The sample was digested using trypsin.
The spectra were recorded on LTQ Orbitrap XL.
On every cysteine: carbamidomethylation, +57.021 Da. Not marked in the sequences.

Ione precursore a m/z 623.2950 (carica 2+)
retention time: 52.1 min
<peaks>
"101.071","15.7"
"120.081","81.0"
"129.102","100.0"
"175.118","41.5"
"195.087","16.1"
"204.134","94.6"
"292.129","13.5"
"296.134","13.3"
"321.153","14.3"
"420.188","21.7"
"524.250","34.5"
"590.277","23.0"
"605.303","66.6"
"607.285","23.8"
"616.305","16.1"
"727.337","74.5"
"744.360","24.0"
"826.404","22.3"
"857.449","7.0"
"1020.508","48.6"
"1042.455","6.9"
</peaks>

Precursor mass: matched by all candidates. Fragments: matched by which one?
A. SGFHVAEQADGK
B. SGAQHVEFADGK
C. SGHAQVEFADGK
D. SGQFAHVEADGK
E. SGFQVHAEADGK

(E)

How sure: probable
Matched peaks:
101.071,imm Q
120.081,imm F
129.102,y1-H2O
204.134,y2
292.129,b3
420.188,b4
590.277,y6
727.337,y7
826.404,y8
1042.455,b10